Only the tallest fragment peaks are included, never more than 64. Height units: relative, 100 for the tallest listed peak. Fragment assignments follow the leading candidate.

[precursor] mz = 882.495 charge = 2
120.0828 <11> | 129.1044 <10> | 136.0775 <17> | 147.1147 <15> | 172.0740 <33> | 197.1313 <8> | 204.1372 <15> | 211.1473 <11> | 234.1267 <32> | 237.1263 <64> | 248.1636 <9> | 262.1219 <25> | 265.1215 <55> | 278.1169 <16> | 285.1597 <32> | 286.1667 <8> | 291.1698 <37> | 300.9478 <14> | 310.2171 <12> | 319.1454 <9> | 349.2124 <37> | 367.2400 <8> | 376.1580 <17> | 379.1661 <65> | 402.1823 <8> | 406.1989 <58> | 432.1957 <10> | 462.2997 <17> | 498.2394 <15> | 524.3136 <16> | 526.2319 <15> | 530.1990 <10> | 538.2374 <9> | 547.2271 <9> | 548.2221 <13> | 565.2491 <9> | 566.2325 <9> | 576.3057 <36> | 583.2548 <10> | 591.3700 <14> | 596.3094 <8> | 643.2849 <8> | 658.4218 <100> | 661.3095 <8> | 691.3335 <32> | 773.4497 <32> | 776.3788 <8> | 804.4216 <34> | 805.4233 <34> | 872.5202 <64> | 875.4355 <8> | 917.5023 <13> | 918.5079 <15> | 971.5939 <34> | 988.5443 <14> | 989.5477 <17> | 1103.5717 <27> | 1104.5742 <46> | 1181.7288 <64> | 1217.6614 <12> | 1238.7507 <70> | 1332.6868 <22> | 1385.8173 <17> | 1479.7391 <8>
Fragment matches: {"147.11": "y1 +K", "248.16": "y2 +T", "349.21": "y3 +T", "462.30": "y4 +I", "658.42": "y6 +PV", "773.45": "y7 +D", "872.52": "y8 +V", "971.59": "y9 +V", "1181.73": "y11 +PL", "591.37": "y11 2+", "1238.75": "y12 +G", "1385.82": "y13 +F", "265.12": "b2 +TY", "379.17": "b3 +N", "526.23": "b4 +F", "583.25": "b5 +G", "129.10": "y1-H2O", "565.25": "b5-H2O", "566.23": "b5-NH3", "776.38": "b7-NH3", "875.44": "b8-NH3", "237.13": "a2", "498.24": "a4", "197.13": "int(PV)", "211.15": "int(PL)", "234.13": "int(NF-CO)", "262.12": "int(NF)", "278.12": "int(YN)", "310.22": "int(PLV)", "319.15": "int(NFG)", "367.24": "int(GPLV)", "524.31": "int(PLVVD)", "120.08": "Imm-F", "136.08": "Imm-Y"}
Match: TYNFGPLVVDPVITTK
Estimated confidence: 99%
Theoretical neutral mass: 1762.9505 Da | Matched intensity: 60% | Bonds covered: 12 of 15

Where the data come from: Sample details: material: bacterial cells; medium: meat simulation medium; time: exponential growth phase. Peptides were generated by digestion with trypsin. MS instrument: Q Exactive HF-X | fragmentation: HCD.